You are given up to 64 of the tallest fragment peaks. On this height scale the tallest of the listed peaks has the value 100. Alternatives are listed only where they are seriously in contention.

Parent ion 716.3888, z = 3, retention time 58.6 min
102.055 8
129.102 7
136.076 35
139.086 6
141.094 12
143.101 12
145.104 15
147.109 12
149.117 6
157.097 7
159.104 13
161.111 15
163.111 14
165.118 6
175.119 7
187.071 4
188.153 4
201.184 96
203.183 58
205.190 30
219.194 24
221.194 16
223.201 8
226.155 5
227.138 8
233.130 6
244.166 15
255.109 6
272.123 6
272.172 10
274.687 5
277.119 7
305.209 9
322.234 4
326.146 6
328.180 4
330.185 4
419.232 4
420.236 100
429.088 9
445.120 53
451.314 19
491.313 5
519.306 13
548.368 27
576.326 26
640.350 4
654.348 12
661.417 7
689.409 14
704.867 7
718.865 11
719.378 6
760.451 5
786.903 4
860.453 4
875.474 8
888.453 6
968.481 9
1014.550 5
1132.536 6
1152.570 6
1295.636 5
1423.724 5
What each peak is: b1 at 420.236 | immonium Y at 136.076 | y2 at 548.368 | b3 at 576.326 | y1 at 451.314 | b4 at 689.409 | b2 at 519.306 | b9++ at 654.348 | b10++ at 718.865 | intact tag at 305.209 | immonium E at 102.055 | b6 at 875.474 | a4 at 661.417 | b10++ 13C at 719.378 | a2 at 491.313 | y2++ at 274.687 | b5 at 760.451 | b7-NH3 at 1014.550
Matches:
1. [iTRAQ8plex]-DVGLADRFEEYPK[iTRAQ8plex] (confident, 99%)
Formula: C83[13C]14H151N23[15N]2O29
Precursor error: -3.5 ppm
Share of listed intensity explained: 35%
Cleavages seen: 10 of 12
Order taken from the database: R7-E9

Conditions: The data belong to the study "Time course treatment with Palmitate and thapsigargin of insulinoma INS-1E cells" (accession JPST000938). Sampled organism(s): Rattus rattus. The proteins had been digested by trypsin. Tandem mass spectra were obtained on LTQ Orbitrap Velos by means of HCD fragmentation.